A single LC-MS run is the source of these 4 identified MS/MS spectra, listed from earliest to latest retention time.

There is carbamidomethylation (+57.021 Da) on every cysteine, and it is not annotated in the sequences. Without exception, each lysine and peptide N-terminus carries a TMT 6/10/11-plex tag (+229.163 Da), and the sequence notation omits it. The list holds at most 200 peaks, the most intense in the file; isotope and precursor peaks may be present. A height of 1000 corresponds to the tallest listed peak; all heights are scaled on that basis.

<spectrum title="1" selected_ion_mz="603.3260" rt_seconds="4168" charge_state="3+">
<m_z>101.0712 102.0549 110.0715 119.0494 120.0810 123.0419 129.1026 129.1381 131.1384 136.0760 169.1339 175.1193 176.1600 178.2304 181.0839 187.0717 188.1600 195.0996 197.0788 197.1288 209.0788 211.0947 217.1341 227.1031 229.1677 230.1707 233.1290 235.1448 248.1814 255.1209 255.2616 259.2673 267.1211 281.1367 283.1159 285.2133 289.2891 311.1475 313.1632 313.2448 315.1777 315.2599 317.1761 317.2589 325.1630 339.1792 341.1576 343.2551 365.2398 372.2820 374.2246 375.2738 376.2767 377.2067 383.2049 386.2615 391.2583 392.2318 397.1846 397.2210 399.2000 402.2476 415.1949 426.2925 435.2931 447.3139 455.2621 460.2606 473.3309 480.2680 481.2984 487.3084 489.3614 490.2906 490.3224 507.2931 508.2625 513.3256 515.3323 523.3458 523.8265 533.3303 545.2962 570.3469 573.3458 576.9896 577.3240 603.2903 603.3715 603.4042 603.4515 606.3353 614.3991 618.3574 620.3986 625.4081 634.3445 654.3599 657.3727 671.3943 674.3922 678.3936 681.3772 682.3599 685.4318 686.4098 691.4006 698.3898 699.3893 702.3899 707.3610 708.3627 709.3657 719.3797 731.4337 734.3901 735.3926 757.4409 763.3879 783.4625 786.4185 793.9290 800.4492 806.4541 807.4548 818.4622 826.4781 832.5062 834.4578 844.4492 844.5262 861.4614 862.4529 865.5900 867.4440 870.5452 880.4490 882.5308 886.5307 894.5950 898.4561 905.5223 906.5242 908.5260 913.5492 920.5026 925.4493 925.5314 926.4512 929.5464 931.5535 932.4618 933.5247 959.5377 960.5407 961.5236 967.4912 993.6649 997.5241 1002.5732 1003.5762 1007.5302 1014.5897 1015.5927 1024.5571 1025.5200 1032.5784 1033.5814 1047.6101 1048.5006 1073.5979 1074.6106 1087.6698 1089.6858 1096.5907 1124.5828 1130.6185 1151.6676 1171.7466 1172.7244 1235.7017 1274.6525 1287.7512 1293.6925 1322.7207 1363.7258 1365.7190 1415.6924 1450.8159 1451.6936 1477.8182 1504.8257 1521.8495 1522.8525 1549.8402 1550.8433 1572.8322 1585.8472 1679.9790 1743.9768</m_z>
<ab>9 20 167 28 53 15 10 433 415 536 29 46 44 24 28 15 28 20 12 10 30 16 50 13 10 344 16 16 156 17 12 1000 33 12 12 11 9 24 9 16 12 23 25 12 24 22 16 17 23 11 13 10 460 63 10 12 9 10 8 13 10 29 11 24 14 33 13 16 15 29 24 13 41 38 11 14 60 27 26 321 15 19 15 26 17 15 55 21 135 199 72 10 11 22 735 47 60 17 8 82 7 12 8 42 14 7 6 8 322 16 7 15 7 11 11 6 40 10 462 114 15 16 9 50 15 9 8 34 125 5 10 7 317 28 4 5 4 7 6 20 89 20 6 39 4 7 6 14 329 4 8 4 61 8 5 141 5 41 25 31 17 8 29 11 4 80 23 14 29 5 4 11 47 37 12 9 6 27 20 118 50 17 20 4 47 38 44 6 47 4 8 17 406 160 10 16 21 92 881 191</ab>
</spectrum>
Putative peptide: M(ox)ISGEYVYPFK
Probability: 99%
Close rivals: none
Modified residues: oxidation on M1
Intensity explained: 46%
Explained peaks:
m/z 102.0549: imm(E)
m/z 120.0810: imm(F)
m/z 129.1381: reporter ion
m/z 131.1384: reporter ion
m/z 136.0760: imm(Y)
m/z 230.1707: cleaved tag
m/z 376.2767: y1
m/z 377.2067: b1
m/z 392.2318: y4++
m/z 426.2925: b2-CH4SO
m/z 490.2906: b2
m/z 513.3256: b3-CH4SO
m/z 523.3458: y2
m/z 570.3469: b4-CH4SO
m/z 577.3240: b3
m/z 620.3986: y3
m/z 634.3445: b4
m/z 699.3893: b5-CH4SO
m/z 735.3926: a5
m/z 763.3879: b5
m/z 783.4625: y4
m/z 862.4529: b6-CH4SO
m/z 882.5308: y5
m/z 898.4561: a6
m/z 926.4512: b6
m/z 961.5236: b7-CH4SO
m/z 997.5241: a7
m/z 1025.5200: b7
m/z 1124.5828: b8-CH4SO

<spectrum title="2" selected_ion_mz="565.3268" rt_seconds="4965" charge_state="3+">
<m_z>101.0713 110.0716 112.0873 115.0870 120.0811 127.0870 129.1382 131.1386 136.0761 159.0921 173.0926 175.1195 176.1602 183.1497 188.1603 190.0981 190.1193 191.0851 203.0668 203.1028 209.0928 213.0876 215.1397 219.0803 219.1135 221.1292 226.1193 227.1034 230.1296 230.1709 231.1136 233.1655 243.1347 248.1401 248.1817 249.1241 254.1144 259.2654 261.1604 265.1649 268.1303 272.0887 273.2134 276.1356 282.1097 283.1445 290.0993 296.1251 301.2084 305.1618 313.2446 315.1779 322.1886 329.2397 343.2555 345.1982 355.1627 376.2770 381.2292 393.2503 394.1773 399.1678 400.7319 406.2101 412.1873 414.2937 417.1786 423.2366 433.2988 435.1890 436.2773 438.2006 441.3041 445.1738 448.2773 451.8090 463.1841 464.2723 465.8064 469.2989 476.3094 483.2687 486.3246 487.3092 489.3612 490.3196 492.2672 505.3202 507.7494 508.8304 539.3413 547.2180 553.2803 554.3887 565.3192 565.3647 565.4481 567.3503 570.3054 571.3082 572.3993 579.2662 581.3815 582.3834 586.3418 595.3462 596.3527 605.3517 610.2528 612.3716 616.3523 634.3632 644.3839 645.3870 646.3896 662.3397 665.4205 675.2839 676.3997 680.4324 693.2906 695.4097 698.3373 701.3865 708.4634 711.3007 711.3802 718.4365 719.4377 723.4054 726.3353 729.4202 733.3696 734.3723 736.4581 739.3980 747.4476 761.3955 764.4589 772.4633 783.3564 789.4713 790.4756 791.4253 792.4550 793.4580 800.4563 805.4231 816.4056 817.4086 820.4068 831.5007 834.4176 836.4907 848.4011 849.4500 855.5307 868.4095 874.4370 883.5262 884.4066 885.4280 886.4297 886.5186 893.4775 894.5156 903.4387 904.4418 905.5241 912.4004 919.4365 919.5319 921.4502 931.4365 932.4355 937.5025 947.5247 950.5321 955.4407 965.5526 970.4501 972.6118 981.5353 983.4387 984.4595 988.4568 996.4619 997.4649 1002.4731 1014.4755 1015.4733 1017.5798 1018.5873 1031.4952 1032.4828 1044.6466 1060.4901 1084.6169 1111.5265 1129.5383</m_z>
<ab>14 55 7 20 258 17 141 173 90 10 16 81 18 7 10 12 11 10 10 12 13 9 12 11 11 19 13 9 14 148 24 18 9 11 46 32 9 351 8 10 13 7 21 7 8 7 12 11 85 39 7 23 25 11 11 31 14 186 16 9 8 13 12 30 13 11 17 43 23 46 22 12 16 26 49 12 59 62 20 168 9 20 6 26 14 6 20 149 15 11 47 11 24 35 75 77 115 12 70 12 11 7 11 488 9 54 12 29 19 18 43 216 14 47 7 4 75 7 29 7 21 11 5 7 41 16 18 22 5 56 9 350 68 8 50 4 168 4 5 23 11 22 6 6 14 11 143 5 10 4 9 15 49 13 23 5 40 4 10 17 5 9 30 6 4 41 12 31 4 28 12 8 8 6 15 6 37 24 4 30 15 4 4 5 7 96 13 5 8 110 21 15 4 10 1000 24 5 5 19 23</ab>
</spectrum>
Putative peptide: APALM(ox)AFLEEK
Probability: 99%
Close rivals: none
Modified residues: oxidation on M5
Intensity explained: 39%
Explained peaks:
m/z 120.0811: imm(F)
m/z 129.1382: reporter ion
m/z 131.1386: reporter ion
m/z 230.1709: cleaved tag
m/z 273.2134: a1
m/z 301.2084: b1
m/z 376.2770: y1
m/z 441.3041: a3
m/z 469.2989: b3
m/z 487.3092: y2-H2O
m/z 505.3202: y2
m/z 554.3887: a4
m/z 582.3834: b4
m/z 616.3523: y3-H2O
m/z 634.3632: y3
m/z 665.4205: b5-CH4SO
m/z 729.4202: b5
m/z 736.4581: b6-CH4SO
m/z 747.4476: y4
m/z 772.4633: a6
m/z 800.4563: b6
m/z 883.5262: b7-CH4SO
m/z 894.5156: y5
m/z 919.5319: a7
m/z 947.5247: b7
m/z 965.5526: y6

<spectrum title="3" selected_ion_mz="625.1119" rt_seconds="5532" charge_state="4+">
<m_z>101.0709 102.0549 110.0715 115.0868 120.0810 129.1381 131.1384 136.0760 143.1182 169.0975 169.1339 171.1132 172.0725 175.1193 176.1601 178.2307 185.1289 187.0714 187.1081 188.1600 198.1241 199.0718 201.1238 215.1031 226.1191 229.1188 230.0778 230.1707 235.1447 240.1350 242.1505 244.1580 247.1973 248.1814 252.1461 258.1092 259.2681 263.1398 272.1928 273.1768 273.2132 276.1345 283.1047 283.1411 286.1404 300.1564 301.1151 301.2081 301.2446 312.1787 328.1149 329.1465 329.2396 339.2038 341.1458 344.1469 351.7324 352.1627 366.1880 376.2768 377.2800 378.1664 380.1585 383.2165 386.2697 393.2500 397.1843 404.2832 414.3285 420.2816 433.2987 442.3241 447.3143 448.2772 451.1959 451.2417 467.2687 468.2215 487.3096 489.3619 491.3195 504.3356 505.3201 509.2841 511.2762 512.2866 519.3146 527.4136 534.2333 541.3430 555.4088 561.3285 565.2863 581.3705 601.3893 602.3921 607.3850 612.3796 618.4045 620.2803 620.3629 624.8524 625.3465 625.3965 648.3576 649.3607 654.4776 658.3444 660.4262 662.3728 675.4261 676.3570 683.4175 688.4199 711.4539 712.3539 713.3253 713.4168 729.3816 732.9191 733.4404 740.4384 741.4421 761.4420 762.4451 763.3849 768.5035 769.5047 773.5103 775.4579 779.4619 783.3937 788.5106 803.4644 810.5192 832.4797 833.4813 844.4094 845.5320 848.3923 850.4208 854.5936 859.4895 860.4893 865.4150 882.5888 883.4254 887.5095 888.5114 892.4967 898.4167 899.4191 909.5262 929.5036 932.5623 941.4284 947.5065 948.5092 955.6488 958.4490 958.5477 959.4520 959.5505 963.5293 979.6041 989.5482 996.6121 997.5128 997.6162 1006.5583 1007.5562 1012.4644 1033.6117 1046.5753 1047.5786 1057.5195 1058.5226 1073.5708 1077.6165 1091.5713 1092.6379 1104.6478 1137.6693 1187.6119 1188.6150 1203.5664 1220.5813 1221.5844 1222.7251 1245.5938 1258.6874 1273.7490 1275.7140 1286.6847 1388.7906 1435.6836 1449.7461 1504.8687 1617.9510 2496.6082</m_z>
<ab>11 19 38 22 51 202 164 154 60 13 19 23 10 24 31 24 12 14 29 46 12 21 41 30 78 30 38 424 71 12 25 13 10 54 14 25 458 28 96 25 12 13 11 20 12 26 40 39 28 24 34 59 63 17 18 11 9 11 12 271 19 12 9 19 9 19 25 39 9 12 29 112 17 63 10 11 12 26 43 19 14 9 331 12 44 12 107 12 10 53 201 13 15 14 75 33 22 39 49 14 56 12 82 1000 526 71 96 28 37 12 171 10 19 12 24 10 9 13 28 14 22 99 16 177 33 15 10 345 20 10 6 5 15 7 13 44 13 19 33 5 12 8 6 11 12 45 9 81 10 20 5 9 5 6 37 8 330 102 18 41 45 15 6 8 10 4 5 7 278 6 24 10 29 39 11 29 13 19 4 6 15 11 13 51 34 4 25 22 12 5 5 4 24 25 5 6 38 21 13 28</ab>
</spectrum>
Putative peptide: VLLVDIDPQGNATSGLGIEK
Probability: 99%
Close rivals: none
Modified residues: only the fixed ones
Intensity explained: 33%
Explained peaks:
m/z 101.0709: imm(Q)
m/z 102.0549: imm(E)
m/z 129.1381: reporter ion
m/z 131.1384: reporter ion
m/z 230.1707: cleaved tag
m/z 244.1580: y2-H2O++
m/z 283.1411: int(PQG)
m/z 300.1564: int(GIE)
m/z 301.2446: a1
m/z 329.2396: b1
m/z 341.1458: int(DPQ)
m/z 344.1469: int(DID)
m/z 376.2768: y1
m/z 377.2800: y1 M+1
m/z 397.1843: int(PQGN)
m/z 414.3285: a2
m/z 442.3241: b2
m/z 468.2215: int(PQGNA)
m/z 487.3096: y2-H2O
m/z 505.3201: y2
m/z 527.4136: a3
m/z 555.4088: b3
m/z 618.4045: y3
m/z 654.4776: b4
m/z 675.4261: y4
m/z 769.5047: b5
m/z 788.5106: y5
m/z 845.5320: y6
m/z 854.5936: a6
m/z 882.5888: b6
m/z 932.5623: y7
m/z 979.6041: b7-H2O
m/z 997.6162: b7
m/z 1033.6117: y8
m/z 1104.6478: y9
m/z 1222.7251: b9
m/z 1258.6874: y11-NH3
m/z 1275.7140: y11

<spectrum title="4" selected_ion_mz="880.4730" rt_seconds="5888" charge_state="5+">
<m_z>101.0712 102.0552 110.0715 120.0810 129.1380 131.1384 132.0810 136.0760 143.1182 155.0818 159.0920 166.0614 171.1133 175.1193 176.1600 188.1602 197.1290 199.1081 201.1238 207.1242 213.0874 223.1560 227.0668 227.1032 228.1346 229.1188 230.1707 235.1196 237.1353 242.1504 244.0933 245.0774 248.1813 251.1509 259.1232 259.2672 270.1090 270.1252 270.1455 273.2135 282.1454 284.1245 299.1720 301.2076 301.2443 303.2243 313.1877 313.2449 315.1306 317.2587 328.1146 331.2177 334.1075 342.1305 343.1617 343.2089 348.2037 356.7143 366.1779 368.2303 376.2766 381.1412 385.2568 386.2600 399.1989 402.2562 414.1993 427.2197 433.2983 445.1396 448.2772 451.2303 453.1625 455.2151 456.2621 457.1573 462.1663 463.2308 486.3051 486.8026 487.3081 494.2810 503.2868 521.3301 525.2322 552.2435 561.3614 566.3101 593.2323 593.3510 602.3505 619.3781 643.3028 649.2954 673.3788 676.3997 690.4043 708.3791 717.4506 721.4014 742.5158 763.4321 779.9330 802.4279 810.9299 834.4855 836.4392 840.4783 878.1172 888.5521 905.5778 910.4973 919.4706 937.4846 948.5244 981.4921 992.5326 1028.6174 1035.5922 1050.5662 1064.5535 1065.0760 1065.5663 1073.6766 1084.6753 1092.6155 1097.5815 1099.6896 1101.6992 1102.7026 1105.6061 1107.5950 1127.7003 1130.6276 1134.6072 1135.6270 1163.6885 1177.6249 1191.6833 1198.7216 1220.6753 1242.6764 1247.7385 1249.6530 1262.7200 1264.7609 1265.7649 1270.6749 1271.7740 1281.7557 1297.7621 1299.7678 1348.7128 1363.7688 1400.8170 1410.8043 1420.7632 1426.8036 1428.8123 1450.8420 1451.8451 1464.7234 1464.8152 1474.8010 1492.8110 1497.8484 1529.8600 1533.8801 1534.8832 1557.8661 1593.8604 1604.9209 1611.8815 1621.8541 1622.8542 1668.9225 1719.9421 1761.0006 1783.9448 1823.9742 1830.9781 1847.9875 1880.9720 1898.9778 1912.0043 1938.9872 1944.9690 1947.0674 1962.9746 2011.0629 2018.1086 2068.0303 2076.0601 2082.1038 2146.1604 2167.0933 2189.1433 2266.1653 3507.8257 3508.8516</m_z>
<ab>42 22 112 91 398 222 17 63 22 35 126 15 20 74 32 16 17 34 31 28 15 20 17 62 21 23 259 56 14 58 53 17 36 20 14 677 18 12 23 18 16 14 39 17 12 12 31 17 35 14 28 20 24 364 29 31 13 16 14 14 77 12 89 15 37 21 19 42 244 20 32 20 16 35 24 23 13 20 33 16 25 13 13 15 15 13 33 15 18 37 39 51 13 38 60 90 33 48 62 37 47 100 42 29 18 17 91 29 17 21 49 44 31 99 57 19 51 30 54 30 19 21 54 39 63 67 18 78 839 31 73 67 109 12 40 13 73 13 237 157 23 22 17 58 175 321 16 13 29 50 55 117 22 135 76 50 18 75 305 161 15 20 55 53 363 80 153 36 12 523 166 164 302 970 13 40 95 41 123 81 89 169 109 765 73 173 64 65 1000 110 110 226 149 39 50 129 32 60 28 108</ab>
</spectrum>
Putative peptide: TAM(ox)KEGVATEEPEDIIQAVQDAM(ox)WYPVYKPIR
Probability: 90%
Close rivals: none
Modified residues: oxidation on M3 and oxidation on M23
Intensity explained: 60%
Explained peaks:
m/z 101.0712: imm(Q)
m/z 102.0552: imm(E)
m/z 129.1380: reporter ion
m/z 131.1384: reporter ion
m/z 136.0760: imm(Y)
m/z 143.1182: int(VA-CO)
m/z 159.0920: imm(W)
m/z 171.1133: int(VA)
m/z 175.1193: y1
m/z 197.1290: int(PV)
m/z 199.1081: int(EP-CO)
m/z 201.1238: int(DI-CO)
m/z 227.0668: int(ED-H2O)
m/z 227.1032: int(EP)
m/z 228.1346: int(VQ)
m/z 229.1188: int(DI)
m/z 230.1707: cleaved tag
m/z 242.1504: int(IQ)
m/z 244.0933: int(QD)
m/z 245.0774: int(ED)
m/z 299.1720: int(QAV)
m/z 303.2243: a1
m/z 313.1877: int(IQA)
m/z 315.1306: int(QDA)
m/z 331.2177: b1
m/z 334.1075: int(DAM(ox))
m/z 342.1305: int(PED)
m/z 343.1617: int(VQD)
m/z 368.2303: y3-NH3
m/z 385.2568: y3
m/z 386.2600: y3 M+1
m/z 402.2562: b2
m/z 414.1993: int(AVQD)
m/z 455.2151: int(PEDI)
m/z 462.1663: int(QDAM(ox))
m/z 487.3081: int(KE)
m/z 521.3301: int(YK)
m/z 673.3788: b9-H2O++
m/z 717.4506: int(PVYK)
m/z 742.5158: y4
m/z 802.4279: b11-H2O++
m/z 905.5778: y5
m/z 1028.6174: b6-CH4SO
m/z 1035.5922: b5
m/z 1084.6753: y7-NH3
m/z 1092.6155: b6
m/z 1101.6992: y7
m/z 1102.7026: y7 M+1
m/z 1163.6885: a7
m/z 1191.6833: b7
m/z 1198.7216: b8-CH4SO
m/z 1247.7385: y8-NH3
m/z 1262.7200: b8
m/z 1264.7609: y8
m/z 1265.7649: y8 M+1
m/z 1299.7678: b9-CH4SO
m/z 1363.7688: b9
m/z 1428.8123: b10-CH4SO
m/z 1450.8420: y9
m/z 1451.8451: y9 M+1
m/z 1464.8152: a10
m/z 1474.8010: b10-H2O
m/z 1492.8110: b10
m/z 1533.8801: y10-CH4SO
m/z 1534.8832: y10-CH4SO M+1
m/z 1593.8604: a11
m/z 1604.9209: y11-CH4SO
m/z 1621.8541: b11
m/z 1622.8542: b11 M+1
m/z 1668.9225: y11
m/z 1719.9421: y12-CH4SO
m/z 1783.9448: y12
m/z 1898.9778: b14-CH4SO
m/z 1912.0043: y13
m/z 1944.9690: b14-H2O
m/z 1947.0674: y14-CH4SO
m/z 1962.9746: b14
m/z 2011.0629: y14
m/z 2018.1086: y15-CH4SO
m/z 2076.0601: b15
m/z 2082.1038: y15
m/z 2146.1604: y16-CH4SO
m/z 2189.1433: b16

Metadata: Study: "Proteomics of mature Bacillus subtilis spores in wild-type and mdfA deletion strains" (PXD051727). Taxon: Bacillus subtilis PY79. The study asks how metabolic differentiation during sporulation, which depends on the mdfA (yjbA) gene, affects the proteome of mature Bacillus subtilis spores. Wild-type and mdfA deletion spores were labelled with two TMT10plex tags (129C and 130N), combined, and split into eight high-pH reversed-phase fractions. Recorded for this sample: strain: PY79; material: mature spores; extract: high pH reversed-phase peptide fraction; fraction: 5. The digestion used trypsin. Instrument for these spectra: Orbitrap Fusion.